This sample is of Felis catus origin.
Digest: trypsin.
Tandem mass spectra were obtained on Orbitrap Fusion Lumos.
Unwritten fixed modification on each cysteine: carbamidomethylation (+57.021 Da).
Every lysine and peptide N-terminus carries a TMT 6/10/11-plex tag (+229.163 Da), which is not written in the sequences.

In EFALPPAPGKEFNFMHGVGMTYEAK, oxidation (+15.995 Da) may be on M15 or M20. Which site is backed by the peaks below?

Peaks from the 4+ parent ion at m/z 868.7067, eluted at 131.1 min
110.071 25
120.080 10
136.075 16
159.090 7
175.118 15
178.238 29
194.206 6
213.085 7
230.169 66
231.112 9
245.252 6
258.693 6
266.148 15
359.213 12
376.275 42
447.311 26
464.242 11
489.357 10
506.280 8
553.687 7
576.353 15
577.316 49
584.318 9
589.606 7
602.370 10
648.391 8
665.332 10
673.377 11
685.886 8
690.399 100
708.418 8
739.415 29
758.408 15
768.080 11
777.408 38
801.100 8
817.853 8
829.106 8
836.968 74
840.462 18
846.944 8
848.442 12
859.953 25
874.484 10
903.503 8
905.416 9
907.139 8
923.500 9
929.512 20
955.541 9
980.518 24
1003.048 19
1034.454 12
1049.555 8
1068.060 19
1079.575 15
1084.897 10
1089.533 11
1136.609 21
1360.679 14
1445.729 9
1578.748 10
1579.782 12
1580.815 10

Site = M20; peptide = EFALPPAPGKEFNFMHGVGM(ox)TYEAK. The signal assigned to b19 3+ at 829.106 and b15 2+ at 1068.060 is compatible with M20 and not with M15.

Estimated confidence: 85%
Could also be: EFALPPAPGKEFNFM(ox)HGVGMTYEAK [15%]
Ions assigned for the first candidate:
  690.399 b4
  230.169 tag ion
  577.316 b3
  376.275 y1
  739.415 y4
  447.311 y2
  110.071 imm. H
  980.518 y7-CH4SO
  1136.609 y9-CH4SO
  1068.060 b15 2+
  840.462 y5
  136.075 imm. Y
  576.353 y3
  266.148 PPA internal
  359.213 b1
  120.080 imm. F
  955.541 b7
  923.500 y6-CH4SO
  829.106 b19 3+
  506.280 b2